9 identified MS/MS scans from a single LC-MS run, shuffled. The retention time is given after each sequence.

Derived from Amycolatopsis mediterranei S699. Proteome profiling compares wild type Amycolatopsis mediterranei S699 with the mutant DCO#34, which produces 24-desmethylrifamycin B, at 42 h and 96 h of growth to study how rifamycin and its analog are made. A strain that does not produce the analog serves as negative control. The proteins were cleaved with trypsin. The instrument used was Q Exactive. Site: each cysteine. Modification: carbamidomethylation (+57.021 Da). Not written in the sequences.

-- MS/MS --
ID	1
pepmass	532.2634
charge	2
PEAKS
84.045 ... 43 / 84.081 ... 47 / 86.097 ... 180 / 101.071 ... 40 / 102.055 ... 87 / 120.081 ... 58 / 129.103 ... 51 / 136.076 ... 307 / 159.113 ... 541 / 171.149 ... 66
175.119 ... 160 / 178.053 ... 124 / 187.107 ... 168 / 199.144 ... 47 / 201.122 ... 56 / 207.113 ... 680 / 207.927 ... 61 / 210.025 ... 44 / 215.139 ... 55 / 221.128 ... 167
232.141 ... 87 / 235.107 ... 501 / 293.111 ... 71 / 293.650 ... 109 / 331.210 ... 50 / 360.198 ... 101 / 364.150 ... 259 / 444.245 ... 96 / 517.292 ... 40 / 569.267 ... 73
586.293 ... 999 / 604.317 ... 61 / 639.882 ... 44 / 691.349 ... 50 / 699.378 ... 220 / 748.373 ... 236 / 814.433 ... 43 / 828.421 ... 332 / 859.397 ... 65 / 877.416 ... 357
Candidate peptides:
1. SVEGSSWVGR [confident, 99%]
Assigned peaks:
- 84.045: E-H2O immonium
- 102.055: E immonium
- 159.113: a2+
- 175.119: y1+
- 187.107: b2+
- 232.141: y2+
- 331.210: y3+
- 517.292: y4+
- 604.317: y5+
- 691.349: y6+
- 748.373: y7+
- 859.397: y8-H2O+
- 877.416: y8+
RT: 31.9 min

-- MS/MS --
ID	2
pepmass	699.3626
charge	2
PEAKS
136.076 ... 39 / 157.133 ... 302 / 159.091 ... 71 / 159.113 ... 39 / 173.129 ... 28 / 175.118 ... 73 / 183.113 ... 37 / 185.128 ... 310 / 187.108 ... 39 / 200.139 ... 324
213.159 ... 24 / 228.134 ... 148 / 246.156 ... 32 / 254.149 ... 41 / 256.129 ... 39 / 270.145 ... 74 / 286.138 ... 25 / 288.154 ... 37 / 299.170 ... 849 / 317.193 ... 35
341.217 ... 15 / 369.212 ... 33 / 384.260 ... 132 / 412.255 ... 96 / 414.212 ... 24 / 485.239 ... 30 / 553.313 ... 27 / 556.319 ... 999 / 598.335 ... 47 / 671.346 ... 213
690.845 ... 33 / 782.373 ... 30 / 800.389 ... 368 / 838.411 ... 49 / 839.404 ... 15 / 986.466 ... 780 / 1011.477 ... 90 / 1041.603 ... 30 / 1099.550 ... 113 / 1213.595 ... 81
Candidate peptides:
1. AINIWEDPAAAAR [confident, 99%]
Assigned peaks:
- 157.133: a2+
- 159.091: W immonium
- 175.118: y1+
- 185.128: b2+
- 200.139: internal IN-CO
- 228.134: internal IN
- 246.156: y2+
- 299.170: b3+
- 317.193: y3+
- 341.217: internal INI
- 384.260: a4+
- 412.255: b4+
- 414.212: internal NIW
- 556.319: y6+
- 598.335: b5+
- 671.346: y7+
- 690.845: precursor-NH3++
- 782.373: y8-H2O+
- 800.389: y8+
- 986.466: y9+
- 1099.550: y10+
- 1213.595: y11+
RT: 52.4 min

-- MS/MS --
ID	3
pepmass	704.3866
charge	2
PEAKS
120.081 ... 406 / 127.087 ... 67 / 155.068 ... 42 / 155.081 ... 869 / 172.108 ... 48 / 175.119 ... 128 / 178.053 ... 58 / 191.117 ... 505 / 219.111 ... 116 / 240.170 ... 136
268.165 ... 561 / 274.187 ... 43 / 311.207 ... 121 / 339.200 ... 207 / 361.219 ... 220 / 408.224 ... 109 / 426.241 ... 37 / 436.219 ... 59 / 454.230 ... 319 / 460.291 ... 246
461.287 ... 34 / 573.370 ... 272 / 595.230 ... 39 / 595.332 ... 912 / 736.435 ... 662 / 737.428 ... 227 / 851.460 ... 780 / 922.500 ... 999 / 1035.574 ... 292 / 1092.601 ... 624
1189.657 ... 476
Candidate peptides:
1. AFPGLADYLVSVR [confident, 99%]
Assigned peaks:
- 120.081: F immonium
- 127.087: internal PG-CO
- 155.081: internal PG
- 175.119: y1+
- 191.117: a2+
- 219.111: b2+
- 268.165: internal PGL
- 274.187: y2+
- 339.200: internal PGLA
- 361.219: y3+
- 454.230: internal PGLAD
- 460.291: y4+
- 573.370: y5+
- 595.332: y11++
- 736.435: y6+
- 851.460: y7+
- 922.500: y8+
- 1035.574: y9+
- 1092.601: y10+
- 1189.657: y11+
RT: 53.4 min

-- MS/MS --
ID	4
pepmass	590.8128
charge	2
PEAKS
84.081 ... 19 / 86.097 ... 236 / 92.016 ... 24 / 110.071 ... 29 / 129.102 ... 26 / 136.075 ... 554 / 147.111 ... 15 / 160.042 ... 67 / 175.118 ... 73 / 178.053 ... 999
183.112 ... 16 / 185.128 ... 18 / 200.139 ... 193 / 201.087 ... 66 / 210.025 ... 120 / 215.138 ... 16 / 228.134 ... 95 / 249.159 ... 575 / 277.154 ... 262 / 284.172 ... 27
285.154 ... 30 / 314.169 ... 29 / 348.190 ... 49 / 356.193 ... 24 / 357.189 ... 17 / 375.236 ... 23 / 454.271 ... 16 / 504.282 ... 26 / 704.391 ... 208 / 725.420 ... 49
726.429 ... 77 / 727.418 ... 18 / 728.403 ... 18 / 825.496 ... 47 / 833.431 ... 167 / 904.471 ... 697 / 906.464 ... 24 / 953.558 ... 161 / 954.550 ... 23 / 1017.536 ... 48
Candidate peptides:
1. YLAEISETVR [confident, 99%]
Assigned peaks:
- 86.097: L/I immonium
- 136.075: Y immonium
- 175.118: y1+
- 185.128: internal LA
- 201.087: internal AE
- 249.159: a2+
- 277.154: b2+
- 314.169: internal LAE
- 348.190: b3+
- 375.236: y3+
- 504.282: y4+
- 704.391: y6+
- 833.431: y7+
- 904.471: y8+
RT: 37.7 min

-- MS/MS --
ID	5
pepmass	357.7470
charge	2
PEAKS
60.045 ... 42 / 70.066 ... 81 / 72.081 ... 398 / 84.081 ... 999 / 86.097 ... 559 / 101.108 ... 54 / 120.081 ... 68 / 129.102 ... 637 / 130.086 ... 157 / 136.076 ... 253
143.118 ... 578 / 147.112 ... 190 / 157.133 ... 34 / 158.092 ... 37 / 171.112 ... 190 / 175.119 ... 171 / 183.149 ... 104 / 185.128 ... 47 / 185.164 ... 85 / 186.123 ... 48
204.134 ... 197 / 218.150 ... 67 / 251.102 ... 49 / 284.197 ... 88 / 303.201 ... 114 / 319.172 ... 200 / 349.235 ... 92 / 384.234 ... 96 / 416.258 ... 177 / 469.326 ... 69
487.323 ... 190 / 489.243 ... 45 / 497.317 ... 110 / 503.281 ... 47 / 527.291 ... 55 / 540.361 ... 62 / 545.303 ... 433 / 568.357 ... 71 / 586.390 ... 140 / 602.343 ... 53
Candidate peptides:
1. KVALVGK [confident, 99%]
Assigned peaks:
- 72.081: V immonium
- 84.081: K-NH3 immonium
- 86.097: L/I immonium
- 101.108: a1+
- 129.102: y1-H2O+
- 130.086: y1-NH3+
- 147.112: y1+
- 186.123: y2-H2O+
- 204.134: y2+
- 284.197: internal VAL
- 303.201: y3+
- 349.235: precursor-NH3++
- 487.323: y5+
- 586.390: y6+
RT: 23.7 min

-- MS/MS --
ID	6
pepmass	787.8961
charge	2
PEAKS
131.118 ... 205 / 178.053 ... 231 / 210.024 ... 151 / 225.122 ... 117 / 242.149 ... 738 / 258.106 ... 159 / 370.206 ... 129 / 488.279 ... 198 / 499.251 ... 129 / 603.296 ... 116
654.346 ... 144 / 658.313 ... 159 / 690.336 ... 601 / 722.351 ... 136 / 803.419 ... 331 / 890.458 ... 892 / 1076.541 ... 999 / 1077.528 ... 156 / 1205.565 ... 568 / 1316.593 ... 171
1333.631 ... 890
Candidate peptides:
1. IQQEWSLSDEALR [confident, 99%]
Assigned peaks:
- 225.122: b2-NH3+
- 242.149: b2+
- 258.106: internal QE
- 370.206: b3+
- 488.279: y4+
- 499.251: b4+
- 603.296: y10++
- 658.313: y11-H2O++
- 690.336: y6+
- 722.351: y12-H2O++
- 803.419: y7+
- 890.458: y8+
- 1076.541: y9+
- 1205.565: y10+
- 1316.593: y11-NH3+
- 1333.631: y11+
RT: 43.6 min

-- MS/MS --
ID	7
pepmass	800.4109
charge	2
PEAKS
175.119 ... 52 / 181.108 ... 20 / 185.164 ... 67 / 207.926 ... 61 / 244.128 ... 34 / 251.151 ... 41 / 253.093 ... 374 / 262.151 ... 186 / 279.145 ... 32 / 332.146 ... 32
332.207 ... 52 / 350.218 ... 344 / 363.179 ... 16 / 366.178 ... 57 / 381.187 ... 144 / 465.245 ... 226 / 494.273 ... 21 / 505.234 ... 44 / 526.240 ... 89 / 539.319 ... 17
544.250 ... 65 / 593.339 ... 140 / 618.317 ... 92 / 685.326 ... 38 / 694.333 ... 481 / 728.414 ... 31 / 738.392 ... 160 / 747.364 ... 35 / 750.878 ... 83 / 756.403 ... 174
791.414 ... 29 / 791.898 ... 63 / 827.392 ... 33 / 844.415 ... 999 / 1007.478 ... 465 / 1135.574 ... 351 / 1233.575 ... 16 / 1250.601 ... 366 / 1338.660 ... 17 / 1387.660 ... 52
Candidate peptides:
1. VLHDKYPELNESR [confident, 99%]
Assigned peaks:
- 175.119: y1+
- 185.164: a2+
- 244.128: internal DK
- 251.151: internal LH
- 253.093: internal HD
- 262.151: y2+
- 332.207: b3-H2O+
- 350.218: b3+
- 366.178: internal LHD
- 381.187: internal HDK
- 465.245: b4+
- 494.273: internal LHDK
- 505.234: y4+
- 544.250: internal HDKY
- 593.339: b5+
- 618.317: y5+
- 685.326: y11-H2O++
- 694.333: y11++
- 738.392: b6-H2O+
- 747.364: y6+
- 750.878: y12++
- 756.403: b6+
- 791.898: precursor-NH3++
- 827.392: y7-NH3+
- 844.415: y7+
- 1007.478: y8+
- 1135.574: y9+
- 1233.575: y10-NH3+
- 1250.601: y10+
- 1338.660: b11+
- 1387.660: y11+
RT: 29.6 min

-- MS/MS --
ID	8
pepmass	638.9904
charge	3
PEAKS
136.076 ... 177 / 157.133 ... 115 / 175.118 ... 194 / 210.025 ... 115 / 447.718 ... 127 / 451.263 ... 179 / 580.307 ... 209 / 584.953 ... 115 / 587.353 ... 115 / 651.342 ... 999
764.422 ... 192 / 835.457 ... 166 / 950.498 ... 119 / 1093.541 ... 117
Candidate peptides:
1. QHLLDATDADALAEYIR [confident, 99%]
Assigned peaks:
- 136.076: Y immonium
- 175.118: y1+
- 447.718: b8++
- 451.263: y3+
- 580.307: y4+
- 651.342: y5+
- 764.422: y6+
- 835.457: y7+
- 950.498: y8+
RT: 62.0 min

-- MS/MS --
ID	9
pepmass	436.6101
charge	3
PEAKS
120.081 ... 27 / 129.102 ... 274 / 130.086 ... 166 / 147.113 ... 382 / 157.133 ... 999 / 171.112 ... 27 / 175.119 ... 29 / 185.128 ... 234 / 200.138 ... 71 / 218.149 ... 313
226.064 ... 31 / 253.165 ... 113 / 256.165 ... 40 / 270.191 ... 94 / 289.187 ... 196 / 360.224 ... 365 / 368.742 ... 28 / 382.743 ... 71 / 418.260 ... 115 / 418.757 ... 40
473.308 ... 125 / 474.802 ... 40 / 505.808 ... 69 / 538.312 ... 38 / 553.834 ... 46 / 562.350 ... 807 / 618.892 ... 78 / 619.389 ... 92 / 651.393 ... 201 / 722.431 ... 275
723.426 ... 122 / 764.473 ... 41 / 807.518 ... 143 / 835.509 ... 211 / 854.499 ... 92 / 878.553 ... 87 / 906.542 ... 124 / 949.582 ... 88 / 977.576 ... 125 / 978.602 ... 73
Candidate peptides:
1. ALLRPGNLLAAAK [confident, 99%]
Assigned peaks:
- 129.102: y1-H2O+
- 130.086: y1-NH3+
- 147.113: y1+
- 157.133: a2+
- 185.128: b2+
- 200.138: y2-H2O+
- 218.149: y2+
- 256.165: internal LAA
- 270.191: internal LR
- 289.187: y3+
- 360.224: y4+
- 418.260: b8++
- 473.308: y5+
- 474.802: b9++
- 505.808: y10++
- 553.834: y11-NH3++
- 562.350: y11++
- 618.892: y12++
- 619.389: y12++ M+1
- 722.431: b7+
- 807.518: a8+
- 835.509: b8+
RT: 41.5 min